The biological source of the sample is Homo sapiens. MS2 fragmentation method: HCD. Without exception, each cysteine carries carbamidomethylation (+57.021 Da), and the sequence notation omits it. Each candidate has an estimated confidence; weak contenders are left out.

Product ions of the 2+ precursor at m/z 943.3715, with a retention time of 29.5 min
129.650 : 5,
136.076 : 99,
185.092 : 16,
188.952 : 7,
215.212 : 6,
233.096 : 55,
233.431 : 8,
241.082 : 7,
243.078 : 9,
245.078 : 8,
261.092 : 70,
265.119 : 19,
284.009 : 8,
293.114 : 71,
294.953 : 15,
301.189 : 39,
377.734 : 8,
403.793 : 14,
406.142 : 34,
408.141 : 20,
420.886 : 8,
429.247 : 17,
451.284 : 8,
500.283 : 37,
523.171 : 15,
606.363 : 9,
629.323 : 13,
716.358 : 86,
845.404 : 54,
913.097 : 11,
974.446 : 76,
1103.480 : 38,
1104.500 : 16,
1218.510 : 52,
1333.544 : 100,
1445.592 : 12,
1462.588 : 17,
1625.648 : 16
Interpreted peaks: 301.19 (y3) | 429.25 (y4) | 500.28 (y5) | 629.32 (y6) | 716.36 (y7) | 845.40 (y8) | 974.45 (y9) | 1103.48 (y10) | 1218.51 (y11) | 1333.54 (y12) | 1462.59 (y13) | 1625.65 (y14) | 261.09 (b2) | 243.08 (b2-H2O) | 406.14 (b3-H2O) | 233.10 (a2) | 245.08 (ED internal) | 265.12 (YE-CO internal) | 293.11 (YE internal) | 408.14 (YED internal) | 523.17 (YEDD internal) | 136.08 (imm(Y))
Suggested sequence: EMYEDDEEESEAQGPK
Estimated confidence: 0.99
Molecular formula: C76H112N18O36S
Theoretical neutral mass: 1884.7207 Da
Error: +4.1 ppm
Share of listed intensity explained: 86%
Bonds covered: 12 of 15
Protein match: Tubulin beta-3 chain (TUBB3, Q13509)
Protein positions: 435-450
Organism: Homo sapiens